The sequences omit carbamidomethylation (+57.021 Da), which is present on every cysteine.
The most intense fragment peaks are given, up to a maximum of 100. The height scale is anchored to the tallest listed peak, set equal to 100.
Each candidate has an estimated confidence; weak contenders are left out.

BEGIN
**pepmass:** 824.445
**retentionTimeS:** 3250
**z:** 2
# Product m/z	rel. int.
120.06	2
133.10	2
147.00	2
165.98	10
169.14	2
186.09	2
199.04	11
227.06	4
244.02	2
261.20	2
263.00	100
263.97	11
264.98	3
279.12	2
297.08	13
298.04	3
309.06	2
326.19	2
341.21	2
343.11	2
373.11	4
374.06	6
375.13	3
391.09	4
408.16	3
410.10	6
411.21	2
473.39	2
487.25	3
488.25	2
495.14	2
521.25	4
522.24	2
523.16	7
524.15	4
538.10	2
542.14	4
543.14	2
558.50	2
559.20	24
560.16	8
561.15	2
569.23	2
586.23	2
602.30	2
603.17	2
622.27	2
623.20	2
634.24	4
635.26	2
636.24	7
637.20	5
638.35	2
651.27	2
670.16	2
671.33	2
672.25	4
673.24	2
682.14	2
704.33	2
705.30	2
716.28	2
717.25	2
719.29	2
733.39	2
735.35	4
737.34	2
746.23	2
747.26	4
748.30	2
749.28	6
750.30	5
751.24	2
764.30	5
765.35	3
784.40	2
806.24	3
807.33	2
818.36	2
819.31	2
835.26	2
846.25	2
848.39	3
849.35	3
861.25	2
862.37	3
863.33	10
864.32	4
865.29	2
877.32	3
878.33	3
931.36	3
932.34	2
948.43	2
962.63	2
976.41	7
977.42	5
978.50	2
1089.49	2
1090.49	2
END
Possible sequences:
1. LLVQDFFLLPAQP[Oxidation]M | 60%
2. LLVQDFFLLPAQPM[Oxidation] | 40%
The site of the modification is ambiguous.
Ions assigned for the leading candidate: y2 (263.00); y5 (559.20); a2 (199.04); b7 (863.33); y5 iso1 (560.16); b8 (976.41); y3-NH3 (374.06); b8 iso1 (977.42); y6 (672.25); y3-H2O (373.11); b2 (227.06); y3 (391.09); b7 iso1 (864.32); y5-NH3 (542.14); b6 (716.28); b7-NH3 (846.25); y6 iso1 (673.24)

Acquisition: The sample was taken from Homo sapiens. Sample details: material: frozen kidney biopsy tissue; extract: IgG co-immunoprecipitation (protein G beads). Peptides were generated by digestion with trypsin. Acquired on Orbitrap Fusion Lumos with HCD. Expect fragment mass errors of up to 0.5 m/z.